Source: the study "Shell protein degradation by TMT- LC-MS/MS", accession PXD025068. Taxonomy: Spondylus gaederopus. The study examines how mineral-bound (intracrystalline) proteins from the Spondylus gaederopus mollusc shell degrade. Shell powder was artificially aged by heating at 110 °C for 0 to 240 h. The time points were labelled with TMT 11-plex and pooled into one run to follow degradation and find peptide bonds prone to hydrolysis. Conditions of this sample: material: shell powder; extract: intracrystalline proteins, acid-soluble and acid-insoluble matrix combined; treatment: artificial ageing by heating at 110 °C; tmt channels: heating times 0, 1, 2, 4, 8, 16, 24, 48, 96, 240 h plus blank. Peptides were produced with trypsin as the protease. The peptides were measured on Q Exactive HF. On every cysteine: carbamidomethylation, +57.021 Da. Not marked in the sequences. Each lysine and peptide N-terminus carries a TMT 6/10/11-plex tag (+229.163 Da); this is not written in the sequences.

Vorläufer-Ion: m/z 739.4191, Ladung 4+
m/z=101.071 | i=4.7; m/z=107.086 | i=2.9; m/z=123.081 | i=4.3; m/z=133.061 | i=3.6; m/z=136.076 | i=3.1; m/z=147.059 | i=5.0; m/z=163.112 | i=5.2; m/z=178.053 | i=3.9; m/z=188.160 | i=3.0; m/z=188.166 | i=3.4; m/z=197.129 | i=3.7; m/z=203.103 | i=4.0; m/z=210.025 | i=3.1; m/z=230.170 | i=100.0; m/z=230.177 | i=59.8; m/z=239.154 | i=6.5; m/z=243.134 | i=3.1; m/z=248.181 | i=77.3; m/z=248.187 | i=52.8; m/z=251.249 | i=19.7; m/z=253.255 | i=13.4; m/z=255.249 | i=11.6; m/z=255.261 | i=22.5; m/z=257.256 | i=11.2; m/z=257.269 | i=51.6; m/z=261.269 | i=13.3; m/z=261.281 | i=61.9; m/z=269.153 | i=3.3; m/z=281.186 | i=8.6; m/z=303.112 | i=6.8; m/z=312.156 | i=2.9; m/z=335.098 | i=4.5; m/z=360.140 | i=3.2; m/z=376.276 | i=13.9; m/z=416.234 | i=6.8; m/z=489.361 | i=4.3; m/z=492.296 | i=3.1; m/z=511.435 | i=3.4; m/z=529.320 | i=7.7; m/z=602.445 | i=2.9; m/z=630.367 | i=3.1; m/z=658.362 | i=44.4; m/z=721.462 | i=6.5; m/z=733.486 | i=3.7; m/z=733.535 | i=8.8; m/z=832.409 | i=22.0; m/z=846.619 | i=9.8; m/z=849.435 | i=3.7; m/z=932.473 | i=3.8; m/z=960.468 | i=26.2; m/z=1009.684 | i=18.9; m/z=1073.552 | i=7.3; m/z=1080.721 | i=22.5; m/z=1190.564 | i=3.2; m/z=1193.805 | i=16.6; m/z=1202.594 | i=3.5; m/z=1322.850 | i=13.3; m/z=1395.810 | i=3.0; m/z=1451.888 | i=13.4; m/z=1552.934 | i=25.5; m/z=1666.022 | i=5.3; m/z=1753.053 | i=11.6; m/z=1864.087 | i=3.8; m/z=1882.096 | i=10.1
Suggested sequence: TDLEMQIESLNEELAYLKK, 90%
Molecular formula: C123[13C]12H223N26[15N]3O41S; Mass error: +6.2 ppm; Intensity explained: 25%; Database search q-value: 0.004
Ion assignments: 101.071 is imm Q; 136.076 is imm Y; 230.170 is cleaved tag; 376.276 is y1; 733.535 is y2; 846.619 is y3; 1009.684 is y4; 1080.721 is y5; 1193.805 is y6; 1322.850 is y7; 1451.888 is y8